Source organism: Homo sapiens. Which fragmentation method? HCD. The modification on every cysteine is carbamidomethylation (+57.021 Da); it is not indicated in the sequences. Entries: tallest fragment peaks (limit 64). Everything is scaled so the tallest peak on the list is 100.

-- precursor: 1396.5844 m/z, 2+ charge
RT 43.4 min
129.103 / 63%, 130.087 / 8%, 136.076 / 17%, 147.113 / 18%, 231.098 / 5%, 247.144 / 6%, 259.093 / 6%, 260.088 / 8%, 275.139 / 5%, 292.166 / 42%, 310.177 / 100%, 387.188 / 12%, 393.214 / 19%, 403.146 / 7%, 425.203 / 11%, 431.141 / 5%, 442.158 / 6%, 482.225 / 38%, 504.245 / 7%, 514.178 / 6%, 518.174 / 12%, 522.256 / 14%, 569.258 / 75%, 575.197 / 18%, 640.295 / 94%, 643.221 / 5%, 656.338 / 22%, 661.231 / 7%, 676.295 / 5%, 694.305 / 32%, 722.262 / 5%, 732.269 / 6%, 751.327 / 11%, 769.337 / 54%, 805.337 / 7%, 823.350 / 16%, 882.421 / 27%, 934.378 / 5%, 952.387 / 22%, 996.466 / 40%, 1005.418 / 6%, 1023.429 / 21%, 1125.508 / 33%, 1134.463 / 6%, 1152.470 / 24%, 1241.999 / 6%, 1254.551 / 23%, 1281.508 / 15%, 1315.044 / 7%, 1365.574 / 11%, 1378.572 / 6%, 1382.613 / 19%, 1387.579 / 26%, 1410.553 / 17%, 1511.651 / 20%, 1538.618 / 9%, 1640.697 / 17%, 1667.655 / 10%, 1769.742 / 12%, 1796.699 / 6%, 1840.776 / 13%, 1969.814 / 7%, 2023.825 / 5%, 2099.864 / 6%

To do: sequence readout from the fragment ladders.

With a charge of 2+, the precursor at m/z 1396.5844 amounts to 2791.154 Da as a neutral molecule.

y ions in order from the C-terminus, measured from water plus a proton (19.018):
y1 147.113: +128.095 = K
y2 310.177: +163.064 = Y
y3 425.203: +115.026 = D
y4 482.225: +57.022 = G
y5 569.258: +87.033 = S
y6 640.295: +71.037 = A
y7 769.337: +129.042 = E
y8 882.421: +113.084 = L/I
y9 996.466: +114.045 = N
y10 1125.508: +129.042 = E
y11 1254.551: +129.043 = E
y12 1382.613: +128.062 = Q
y13 1511.651: +129.038 = E
y14 1640.697: +129.046 = E
y15 1769.742: +129.045 = E
y16 1840.776: +71.034 = A
y17 1969.814: +129.038 = E
Gap from the last y ion to MH+: 822.35 = a gap, left open

b series (read from the N-terminus; start 1.007, a proton):
b2 292.166: +291.159 = perhaps K + Y (order unknown)
b3 393.214: +101.048 = T
b4 522.256: +129.042 = E
b6 694.305: +172.049 = perhaps D + G (order unknown)
b7 823.350: +129.045 = E
b8 952.387: +129.037 = E
b9 1023.429: +71.042 = A
b10 1152.470: +129.041 = E
b11 1281.508: +129.038 = E
b12 1410.553: +129.045 = E
b13 1538.618: +128.065 = Q
b14 1667.655: +129.037 = E
b15 1796.699: +129.044 = E
b17 2023.825: +227.126 = perhaps A + R, or L/I + N, or Q + V (order unknown)

Reading, N- to C-terminus: [gap 291.159]TE[gap 172.049]EEAEEEQEENLEASGDYK (unresolved stretches are given as masses). Each L may be isoleucine.

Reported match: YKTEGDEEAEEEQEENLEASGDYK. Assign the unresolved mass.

- YK: calculated 291.158, observed 291.159
- GD: calculated 172.048, observed 172.049
The peptide's calculated mass is 2791.147 Da.

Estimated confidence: confident, 99%
Annotation: {"y1-H2O": 129.103, "y1-NH3": 130.087, "Y immonium": 136.076, "y1": 147.113, "internal-TE": 231.098, "internal-EE": 259.093, "internal-SGD": 260.088, "b2-NH3": 275.139, "b2": 292.166, "y2": 310.177, "b3": 393.214, "internal-TEGD": 403.146, "y3": 425.203, "internal-EGDE": 431.141, "y4": 482.225, "b4-H2O": 504.245, "b4": 522.256, "y5": 569.258, "y6": 640.295, "b6-H2O": 676.295, "b6": 694.305, "y7-H2O": 751.327, "y7": 769.337, "b7-H2O": 805.337, "b7": 823.350, "y8": 882.421, "b8-H2O": 934.378, "b8": 952.387, "y9": 996.466, "b9-H2O": 1005.418, "b9": 1023.429, "y10": 1125.508, "b10-H2O": 1134.463, "b10": 1152.470, "b22²⁺": 1241.999, "y11": 1254.551, "b11": 1281.508, "y23²⁺": 1315.044, "y12-NH3": 1365.574, "y12": 1382.613, "prec-H2O²⁺": 1387.579, "b12": 1410.553, "y13": 1511.651, "b13": 1538.618, "y14": 1640.697, "b14": 1667.655, "y15": 1769.742, "b15": 1796.699, "y16": 1840.776, "y17": 1969.814, "b17": 2023.825}